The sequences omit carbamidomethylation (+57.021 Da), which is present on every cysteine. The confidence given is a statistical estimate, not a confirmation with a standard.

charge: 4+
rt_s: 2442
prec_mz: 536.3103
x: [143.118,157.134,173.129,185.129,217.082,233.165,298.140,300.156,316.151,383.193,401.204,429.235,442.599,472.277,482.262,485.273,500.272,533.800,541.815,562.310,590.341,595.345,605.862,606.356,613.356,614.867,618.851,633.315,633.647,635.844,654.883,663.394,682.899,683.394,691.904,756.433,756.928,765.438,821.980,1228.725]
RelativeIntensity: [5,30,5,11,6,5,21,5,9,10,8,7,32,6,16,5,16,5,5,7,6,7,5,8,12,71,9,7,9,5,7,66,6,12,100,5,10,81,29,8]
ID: ALDTVLFGPPLLTRHNHLK, good, 90%
Modified residues: none
Formula: C99H160N28O25
Precursor mass error: +0.5 ppm
Matched intensity: 89%
Peak assignments: {"157.134": "a2", "185.129": "b2", "217.082": "int DT", "298.140": "int DTV-H2O", "300.156": "b3", "316.151": "int DTV", "383.193": "b4-H2O", "401.204": "b4", "429.235": "int LDTV", "442.599": "y11(3+)", "472.277": "a5", "482.262": "b5-H2O", "500.272": "b5", "595.345": "b6-H2O", "605.862": "y10-H2O(2+)", "606.356": "y10-NH3(2+)", "613.356": "b6", "614.867": "y10(2+)", "654.883": "y11-NH3(2+)", "663.394": "y11(2+)", "682.899": "y12-H2O(2+)", "683.394": "y12-NH3(2+)", "691.904": "y12(2+)", "756.433": "y13-H2O(2+)", "756.928": "y13-NH3(2+)", "765.438": "y13(2+)", "821.980": "y14(2+)", "1228.725": "y10"}

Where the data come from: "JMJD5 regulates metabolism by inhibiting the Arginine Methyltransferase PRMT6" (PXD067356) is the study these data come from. The study covers Homo sapiens and Mus musculus. Recorded for this sample: genotype: JMJD5 catalytically dead mutant. The proteins were cleaved with trypsin. Fragment spectra were generated by HCD and measured on Orbitrap Fusion Lumos.